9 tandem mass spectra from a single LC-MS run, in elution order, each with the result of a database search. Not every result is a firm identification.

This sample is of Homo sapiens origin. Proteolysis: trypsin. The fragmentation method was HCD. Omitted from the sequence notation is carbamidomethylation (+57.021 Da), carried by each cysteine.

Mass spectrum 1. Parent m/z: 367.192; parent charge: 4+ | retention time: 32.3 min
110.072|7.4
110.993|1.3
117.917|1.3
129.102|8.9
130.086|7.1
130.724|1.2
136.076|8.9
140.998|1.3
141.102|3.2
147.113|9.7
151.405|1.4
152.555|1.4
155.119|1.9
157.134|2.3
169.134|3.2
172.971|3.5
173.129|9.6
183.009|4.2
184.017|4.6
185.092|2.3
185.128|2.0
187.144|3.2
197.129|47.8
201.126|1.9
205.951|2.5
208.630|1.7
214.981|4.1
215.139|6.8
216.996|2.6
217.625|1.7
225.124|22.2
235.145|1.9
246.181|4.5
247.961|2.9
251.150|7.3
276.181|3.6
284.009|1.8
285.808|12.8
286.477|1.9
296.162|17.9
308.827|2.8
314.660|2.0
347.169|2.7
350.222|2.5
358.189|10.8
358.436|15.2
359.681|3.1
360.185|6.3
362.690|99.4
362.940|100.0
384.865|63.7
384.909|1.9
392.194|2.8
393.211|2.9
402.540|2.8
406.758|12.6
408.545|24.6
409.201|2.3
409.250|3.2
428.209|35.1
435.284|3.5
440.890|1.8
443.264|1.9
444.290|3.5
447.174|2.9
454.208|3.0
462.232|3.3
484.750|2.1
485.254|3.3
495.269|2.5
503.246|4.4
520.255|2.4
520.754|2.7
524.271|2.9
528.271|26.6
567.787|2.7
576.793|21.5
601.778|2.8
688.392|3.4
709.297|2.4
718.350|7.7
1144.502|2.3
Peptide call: (+42.01)-SLAPSIHGHDYVK [99%]
Elemental formula: C66H100N18O20; Cleavages seen: 9 of 12; From protein: DNA replication licensing factor MCM3 (MCM3, P25205); Observed mass: 1464.739 Da
Fragment annotation: {"110.072": "imm. H", "129.102": "y_1-H2O", "130.086": "y_1-NH3", "136.076": "imm. Y", "147.113": "y_1", "157.134": "internal-LA-CO", "185.092": "internal-PS", "185.128": "internal-LA", "215.139": "a_2", "225.124": "b_2-H2O", "246.181": "y_2", "251.150": "internal-IH", "285.808": "y_7^3+", "296.162": "b_3-H2O", "359.681": "y_6^2+", "362.690": "p-H2O^4+", "362.940": "p-H2O^4+ isotope", "384.865": "y_10^3+", "393.211": "b_4-H2O", "408.545": "y_11^3+", "428.209": "y_7^2+", "447.174": "internal-HGHD", "484.750": "y_8^2+", "520.255": "b_10-H2O^2+", "520.754": "b_10-H2O^2+ isotope", "524.271": "y_4", "528.271": "y_9^2+", "567.787": "y_10-H2O^2+", "576.793": "y_10^2+", "601.778": "b_11-H2O^2+", "718.350": "y_6"}

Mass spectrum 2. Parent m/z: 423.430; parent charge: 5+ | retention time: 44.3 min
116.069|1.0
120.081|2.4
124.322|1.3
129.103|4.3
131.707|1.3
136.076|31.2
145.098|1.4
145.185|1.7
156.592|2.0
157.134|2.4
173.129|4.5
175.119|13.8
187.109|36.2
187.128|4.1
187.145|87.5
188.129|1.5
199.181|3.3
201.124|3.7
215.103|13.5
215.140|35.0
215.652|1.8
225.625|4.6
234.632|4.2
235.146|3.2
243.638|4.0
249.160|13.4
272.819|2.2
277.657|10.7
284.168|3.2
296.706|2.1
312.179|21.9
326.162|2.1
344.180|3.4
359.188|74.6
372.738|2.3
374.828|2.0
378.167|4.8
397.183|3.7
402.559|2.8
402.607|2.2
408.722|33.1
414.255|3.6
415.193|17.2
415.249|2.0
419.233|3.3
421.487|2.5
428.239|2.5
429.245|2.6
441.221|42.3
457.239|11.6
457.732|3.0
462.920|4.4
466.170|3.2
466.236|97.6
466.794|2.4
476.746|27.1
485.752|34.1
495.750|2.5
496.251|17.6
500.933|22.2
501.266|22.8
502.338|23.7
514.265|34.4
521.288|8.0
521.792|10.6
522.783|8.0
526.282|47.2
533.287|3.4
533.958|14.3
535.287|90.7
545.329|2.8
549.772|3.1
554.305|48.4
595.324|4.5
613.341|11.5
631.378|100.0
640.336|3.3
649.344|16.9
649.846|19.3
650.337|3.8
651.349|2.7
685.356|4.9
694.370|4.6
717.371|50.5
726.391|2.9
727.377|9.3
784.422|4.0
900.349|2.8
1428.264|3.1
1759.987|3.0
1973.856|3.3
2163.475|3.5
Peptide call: EREVVNKDVLDVYIEHR [90%]
Elemental formula: C92H149N27O30; Cleavages seen: 14 of 16; From protein: DNA replication licensing factor MCM7 (MCM7, P33993); Observed mass: 2112.114 Da
Fragment annotation: {"136.076": "imm. Y", "156.592": "y_2^2+", "175.119": "y_1", "187.109": "internal-DV-CO", "215.103": "internal-DV", "272.819": "y_6^3+", "277.657": "y_4^2+", "312.179": "y_2", "359.188": "y_5^2+", "378.167": "internal-DVY", "397.183": "b_3-H2O", "408.722": "y_6^2+", "415.193": "b_3", "419.233": "b_7-H2O^2+", "428.239": "b_7^2+", "441.221": "y_3", "457.239": "internal-VNKD", "462.920": "y_11^3+", "466.236": "y_7^2+", "476.746": "b_8-H2O^2+", "485.752": "b_8^2+", "496.251": "b_4-H2O", "500.933": "y_12^3+", "501.266": "y_12^3+ isotope", "514.265": "b_4", "522.783": "y_8^2+", "526.282": "b_9-H2O^2+", "533.958": "y_13^3+", "535.287": "b_9^2+", "554.305": "y_4", "595.324": "b_5-H2O", "640.336": "b_11-H2O^2+", "649.344": "b_11^2+", "649.846": "b_11^2+ isotope", "685.356": "y_11-NH3^2+", "717.371": "y_5", "727.377": "b_6"}

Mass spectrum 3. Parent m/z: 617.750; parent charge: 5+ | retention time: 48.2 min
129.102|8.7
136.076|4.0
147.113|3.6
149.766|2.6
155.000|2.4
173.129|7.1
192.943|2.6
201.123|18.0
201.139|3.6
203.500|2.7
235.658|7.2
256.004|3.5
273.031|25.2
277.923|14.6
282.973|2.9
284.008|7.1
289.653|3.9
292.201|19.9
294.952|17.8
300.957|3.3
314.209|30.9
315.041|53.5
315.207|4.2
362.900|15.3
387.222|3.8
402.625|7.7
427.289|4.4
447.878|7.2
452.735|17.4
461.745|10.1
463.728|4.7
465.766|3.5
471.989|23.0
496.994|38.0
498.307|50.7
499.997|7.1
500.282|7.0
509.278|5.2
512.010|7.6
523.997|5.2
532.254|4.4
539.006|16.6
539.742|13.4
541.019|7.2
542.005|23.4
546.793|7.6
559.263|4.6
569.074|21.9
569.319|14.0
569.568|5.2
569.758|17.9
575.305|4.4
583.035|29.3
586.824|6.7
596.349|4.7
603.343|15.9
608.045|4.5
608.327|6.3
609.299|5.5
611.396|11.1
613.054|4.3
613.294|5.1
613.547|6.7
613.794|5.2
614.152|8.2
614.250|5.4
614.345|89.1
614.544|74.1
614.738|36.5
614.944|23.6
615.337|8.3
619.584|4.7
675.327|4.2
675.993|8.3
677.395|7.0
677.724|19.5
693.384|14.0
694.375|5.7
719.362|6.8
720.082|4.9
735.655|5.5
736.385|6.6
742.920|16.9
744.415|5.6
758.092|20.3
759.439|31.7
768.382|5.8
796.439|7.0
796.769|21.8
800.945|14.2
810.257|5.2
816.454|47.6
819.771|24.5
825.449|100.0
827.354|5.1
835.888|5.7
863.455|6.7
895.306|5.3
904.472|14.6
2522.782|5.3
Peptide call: VRELISDNQYRLIVNVNDLRRKNEK [90%]
Elemental formula: C132H226N44O41; Cleavages seen: 11 of 24; From protein: DNA replication licensing factor MCM3 (MCM3, P25205); Observed mass: 3083.714 Da
Fragment annotation: {"129.102": "y_1-H2O", "136.076": "imm. Y", "147.113": "y_1", "314.209": "internal-LIS", "498.307": "b_4", "500.282": "y_4-H2O", "586.824": "y_9^2+", "611.396": "b_5", "614.152": "p-H2O^5+", "614.345": "p-NH3^5+", "614.544": "p-NH3^5+ isotope", "677.395": "y_16^3+", "693.384": "y_11^2+", "720.082": "y_17^3+", "742.920": "y_12^2+", "744.415": "b_12^2+", "758.092": "y_18^3+", "796.439": "y_19^3+", "800.945": "b_13^2+", "825.449": "y_20^3+"}

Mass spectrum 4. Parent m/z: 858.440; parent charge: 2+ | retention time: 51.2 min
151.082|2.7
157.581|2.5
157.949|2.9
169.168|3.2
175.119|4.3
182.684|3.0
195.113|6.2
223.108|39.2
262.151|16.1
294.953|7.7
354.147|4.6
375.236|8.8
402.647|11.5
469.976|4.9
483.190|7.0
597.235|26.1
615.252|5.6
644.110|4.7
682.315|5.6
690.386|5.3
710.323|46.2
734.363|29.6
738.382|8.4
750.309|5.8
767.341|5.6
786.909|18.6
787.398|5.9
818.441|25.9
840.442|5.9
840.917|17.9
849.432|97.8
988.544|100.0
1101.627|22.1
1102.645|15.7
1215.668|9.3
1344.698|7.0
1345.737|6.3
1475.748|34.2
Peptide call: (+42.01)-TPMENIGLQDSLLSR [99%]
Elemental formula: C72H122N20O26S; Cleavages seen: 11 of 14; From protein: DNA replication licensing factor MCM3 (MCM3, P25205); Observed mass: 1714.865 Da
Fragment annotation: {"175.119": "y_1", "223.108": "b_2-H2O", "262.151": "y_2", "354.147": "b_3-H2O", "375.236": "y_3", "483.190": "b_4-H2O", "597.235": "b_5-H2O", "615.252": "b_5", "690.386": "y_6", "710.323": "b_6-H2O", "738.382": "y_13^2+", "767.341": "b_7-H2O", "786.909": "y_14^2+", "818.441": "y_7", "849.432": "p-H2O^2+", "988.544": "y_9", "1101.627": "y_10", "1215.668": "y_11", "1344.698": "y_12", "1475.748": "y_13"}

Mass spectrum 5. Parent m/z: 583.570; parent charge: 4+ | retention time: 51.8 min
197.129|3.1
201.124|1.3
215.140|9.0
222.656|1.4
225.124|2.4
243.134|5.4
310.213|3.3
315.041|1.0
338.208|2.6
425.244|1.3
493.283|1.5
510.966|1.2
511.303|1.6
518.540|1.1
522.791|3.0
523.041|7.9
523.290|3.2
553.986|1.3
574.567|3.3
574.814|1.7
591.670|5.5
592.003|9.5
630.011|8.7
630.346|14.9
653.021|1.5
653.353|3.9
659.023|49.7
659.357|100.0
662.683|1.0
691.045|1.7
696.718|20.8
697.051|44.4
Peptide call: ELISDNQYRLIVNVNDLRR via the M+1 peak [80%]; else ELISDN(+0.98)QYRLIVNVNDLRR [5%]
Deamidation and a 13C precursor both add about 1 Da.
From protein: DNA replication licensing factor MCM3 (MCM3, P25205); Observed mass: 2330.251 Da (M+1 peak)
Fragment annotation (best match): {"215.140": "a_2", "222.656": "y_3^2+", "225.124": "b_2-H2O", "243.134": "b_2", "338.208": "b_3-H2O", "425.244": "b_4-H2O", "493.283": "y_8^2+", "510.966": "y_12^3+", "511.303": "y_12^3+ isotope", "522.791": "y_17^4+", "523.041": "y_17^4+ isotope", "523.290": "y_17^4+ 2nd isotope", "591.670": "y_14^3+", "592.003": "y_14^3+ isotope", "630.011": "y_15^3+", "630.346": "y_15^3+ isotope", "659.023": "y_16^3+", "659.357": "y_16^3+ isotope", "696.718": "y_17^3+", "697.051": "y_17^3+ isotope"}

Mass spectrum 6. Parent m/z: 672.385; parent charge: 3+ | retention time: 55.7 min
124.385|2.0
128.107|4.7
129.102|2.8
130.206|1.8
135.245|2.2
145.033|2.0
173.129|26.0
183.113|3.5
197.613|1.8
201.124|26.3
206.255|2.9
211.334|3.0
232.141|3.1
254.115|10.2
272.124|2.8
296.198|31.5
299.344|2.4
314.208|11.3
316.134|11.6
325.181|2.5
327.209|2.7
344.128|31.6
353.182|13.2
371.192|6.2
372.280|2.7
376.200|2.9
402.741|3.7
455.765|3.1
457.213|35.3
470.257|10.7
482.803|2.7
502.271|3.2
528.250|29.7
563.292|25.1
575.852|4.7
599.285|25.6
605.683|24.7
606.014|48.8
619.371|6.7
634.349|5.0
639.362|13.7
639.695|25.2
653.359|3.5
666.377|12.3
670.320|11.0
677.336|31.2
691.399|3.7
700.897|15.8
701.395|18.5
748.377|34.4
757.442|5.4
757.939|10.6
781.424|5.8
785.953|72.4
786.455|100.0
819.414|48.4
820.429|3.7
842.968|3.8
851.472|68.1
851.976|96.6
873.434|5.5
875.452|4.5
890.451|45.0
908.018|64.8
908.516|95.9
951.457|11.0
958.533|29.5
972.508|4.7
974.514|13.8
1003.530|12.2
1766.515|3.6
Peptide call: VTIMGIYSIKKFGLTTSR [99%]
Elemental formula: C92H155N23O25S; Cleavages seen: 10 of 17; From protein: DNA replication licensing factor MCM5 (MCM5, P33992); Observed mass: 2014.133 Da
Fragment annotation: {"173.129": "a_2", "183.113": "b_2-H2O", "201.124": "b_2", "296.198": "b_3-H2O", "314.208": "b_3", "502.271": "b_5", "575.852": "y_10^2+", "605.683": "y_16^3+", "606.014": "y_16^3+ isotope", "619.371": "y_11^2+", "634.349": "y_6", "639.362": "y_17^3+", "639.695": "y_17^3+ isotope", "666.377": "p-H2O^3+", "691.399": "b_12^2+", "700.897": "y_12^2+", "701.395": "y_12^2+ isotope", "757.442": "y_13^2+", "781.424": "y_7", "785.953": "y_14^2+", "786.455": "y_14^2+ isotope", "842.968": "y_15-NH3^2+", "851.472": "y_15^2+", "851.976": "y_15^2+ isotope", "908.018": "y_16^2+", "908.516": "y_16^2+ isotope", "958.533": "y_17^2+"}

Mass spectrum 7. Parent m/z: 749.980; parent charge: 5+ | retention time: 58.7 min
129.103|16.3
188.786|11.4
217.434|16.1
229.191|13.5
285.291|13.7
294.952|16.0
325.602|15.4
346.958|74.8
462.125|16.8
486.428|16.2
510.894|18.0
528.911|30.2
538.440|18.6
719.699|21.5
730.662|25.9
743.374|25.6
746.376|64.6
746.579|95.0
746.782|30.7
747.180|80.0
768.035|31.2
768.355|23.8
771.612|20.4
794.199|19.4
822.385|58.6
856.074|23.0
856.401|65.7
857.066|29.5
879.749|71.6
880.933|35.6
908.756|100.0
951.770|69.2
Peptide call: IIKPVLTQESATYIAEEYSRLRSQDSMSSDTAR [60%]
Observed mass: 3744.864 Da
Fragment annotation: {"746.376": "p-H2O^5+", "746.579": "p-NH3^5+", "746.782": "p-NH3^5+ isotope", "768.035": "y_20^3+", "822.385": "y_21^3+", "856.074": "y_22^3+", "856.401": "y_22^3+ isotope", "879.749": "y_23^3+", "908.756": "y_24^3+", "951.770": "y_25^3+"}

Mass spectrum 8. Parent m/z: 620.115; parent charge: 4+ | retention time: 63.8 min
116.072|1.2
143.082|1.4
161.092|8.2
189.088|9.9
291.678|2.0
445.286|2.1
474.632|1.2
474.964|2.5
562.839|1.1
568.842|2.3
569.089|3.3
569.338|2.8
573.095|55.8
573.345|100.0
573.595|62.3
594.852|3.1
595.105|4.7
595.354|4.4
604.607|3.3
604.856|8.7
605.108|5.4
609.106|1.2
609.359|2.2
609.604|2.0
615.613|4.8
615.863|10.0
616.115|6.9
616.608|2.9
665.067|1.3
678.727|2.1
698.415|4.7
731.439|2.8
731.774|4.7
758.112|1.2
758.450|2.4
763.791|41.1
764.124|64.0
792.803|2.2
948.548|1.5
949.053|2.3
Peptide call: TSPVTARTLETLIRLATAHAKAR [90%]
Elemental formula: C107H189N35O32; Cleavages seen: 7 of 22; From protein: DNA replication licensing factor MCM3 (MCM3, P25205); Observed mass: 2476.431 Da
Fragment annotation: {"161.092": "a_2", "189.088": "b_2", "291.678": "y_5^2+", "445.286": "y_4", "474.632": "y_13^3+", "573.095": "y_21^4+", "573.345": "y_21^4+ isotope", "573.595": "y_21^4+ 2nd isotope", "594.852": "y_22^4+", "595.105": "y_22^4+ isotope", "595.354": "y_22^4+ 2nd isotope", "615.613": "p-H2O^4+", "615.863": "p-NH3^4+", "616.115": "p-NH3^4+ isotope", "698.415": "y_19^3+", "731.439": "y_20^3+", "731.774": "y_20^3+ isotope", "763.791": "y_21^3+", "764.124": "y_21^3+ isotope", "792.803": "y_22^3+", "948.548": "b_18^2+", "949.053": "b_18^2+ isotope"}

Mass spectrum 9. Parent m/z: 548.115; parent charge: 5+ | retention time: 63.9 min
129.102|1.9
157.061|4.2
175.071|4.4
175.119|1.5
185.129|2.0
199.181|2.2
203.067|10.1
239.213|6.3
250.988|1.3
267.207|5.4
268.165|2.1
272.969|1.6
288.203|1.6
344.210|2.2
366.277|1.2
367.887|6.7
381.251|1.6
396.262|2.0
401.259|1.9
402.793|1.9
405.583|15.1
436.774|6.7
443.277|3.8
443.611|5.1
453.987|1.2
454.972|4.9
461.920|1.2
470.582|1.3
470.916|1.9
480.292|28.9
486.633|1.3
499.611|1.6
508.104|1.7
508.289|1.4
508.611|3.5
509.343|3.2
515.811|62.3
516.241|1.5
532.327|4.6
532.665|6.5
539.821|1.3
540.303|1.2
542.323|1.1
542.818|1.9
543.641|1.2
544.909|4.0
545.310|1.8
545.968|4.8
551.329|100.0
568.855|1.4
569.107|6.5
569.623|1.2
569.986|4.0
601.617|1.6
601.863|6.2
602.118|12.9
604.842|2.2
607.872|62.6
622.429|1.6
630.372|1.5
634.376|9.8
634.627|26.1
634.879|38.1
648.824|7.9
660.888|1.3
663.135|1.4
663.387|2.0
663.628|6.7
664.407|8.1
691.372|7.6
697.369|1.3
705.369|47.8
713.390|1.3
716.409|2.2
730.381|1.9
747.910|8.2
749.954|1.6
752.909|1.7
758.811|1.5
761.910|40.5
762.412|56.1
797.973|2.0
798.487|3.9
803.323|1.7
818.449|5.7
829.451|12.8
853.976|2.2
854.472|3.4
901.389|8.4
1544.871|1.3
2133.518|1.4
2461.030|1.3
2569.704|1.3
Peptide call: SDMMSHLVKIPGIIIAASAVRAKATR [90%]
Elemental formula: C119H210N36O33S2; Cleavages seen: 12 of 25; From protein: DNA replication licensing factor MCM5 (MCM5, P33992); Observed mass: 2735.539 Da
Fragment annotation: {"175.071": "a_2", "175.119": "y_1", "185.129": "internal-IA", "203.067": "b_2", "268.165": "internal-IPG", "344.210": "y_10^3+", "367.887": "y_11^3+", "381.251": "internal-IPGI", "396.262": "internal-KIPG", "401.259": "y_7^2+", "405.583": "y_12^3+", "436.774": "y_8^2+", "443.277": "y_13^3+", "443.611": "y_13^3+ isotope", "470.582": "b_13^3+", "470.916": "b_13^3+ isotope", "480.292": "y_9^2+", "515.811": "y_10^2+", "532.327": "y_16^3+", "532.665": "y_16^3+ isotope", "542.323": "y_11-H2O^2+", "542.818": "y_11-NH3^2+", "545.968": "b_15^3+", "551.329": "y_11^2+", "607.872": "y_12^2+", "648.824": "b_12^2+", "664.407": "y_13^2+", "705.369": "b_13^2+", "752.909": "b_14-H2O^2+", "761.910": "b_14^2+", "762.412": "b_14^2+ isotope", "818.449": "b_15^2+", "853.976": "b_16^2+", "854.472": "b_16^2+ isotope", "901.389": "b_8"}